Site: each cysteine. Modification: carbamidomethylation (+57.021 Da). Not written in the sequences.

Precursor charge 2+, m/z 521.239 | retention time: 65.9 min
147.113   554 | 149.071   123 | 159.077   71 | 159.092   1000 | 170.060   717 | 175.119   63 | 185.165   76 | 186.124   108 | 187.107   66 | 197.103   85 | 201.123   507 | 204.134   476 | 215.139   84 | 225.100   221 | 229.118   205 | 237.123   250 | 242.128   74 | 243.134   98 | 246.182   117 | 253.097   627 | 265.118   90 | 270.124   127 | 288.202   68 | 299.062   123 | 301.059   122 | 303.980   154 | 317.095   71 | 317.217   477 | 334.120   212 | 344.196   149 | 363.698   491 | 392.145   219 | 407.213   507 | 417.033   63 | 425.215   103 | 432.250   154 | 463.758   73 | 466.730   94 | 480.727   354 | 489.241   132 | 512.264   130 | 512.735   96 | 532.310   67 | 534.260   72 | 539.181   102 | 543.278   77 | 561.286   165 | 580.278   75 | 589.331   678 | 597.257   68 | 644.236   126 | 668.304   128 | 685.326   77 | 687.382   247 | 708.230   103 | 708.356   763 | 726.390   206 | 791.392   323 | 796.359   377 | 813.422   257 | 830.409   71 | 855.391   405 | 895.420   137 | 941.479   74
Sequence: WM(+15.99)FEDIGK - 99%
PTMs: oxidation on M2
Elemental formula: C48H68N10O14S
Bond coverage: 7 of 7
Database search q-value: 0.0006
Neutral mass: 1040.463 Da
Peptide ends: one end was not made by the enzyme
Residues the ladder does not order: none
Peaks accounted for: 147.11: y_1, 159.09: immonium W, 186.12: y_2-H2O, 187.11: y_2-NH3, 204.13: y_2, 270.12: b_2-CH4SO, 317.22: y_3, 334.12: b_2, 392.15: internal FED, 432.25: y_4, 489.24: prec-CH4SO^2, 539.18: internal M(+15.99)FED, 543.28: y_5-H2O, 561.29: y_5, 708.36: y_6, 791.39: y_7-CH4SO, 855.39: y_7

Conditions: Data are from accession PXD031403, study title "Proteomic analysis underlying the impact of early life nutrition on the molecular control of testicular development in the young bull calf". Organism(s): Bos taurus. Sample conditions: material: testes parenchyma. Protein digestion was performed with trypsin. Spectra were acquired by HCD fragmentation; the instrument was Q Exactive.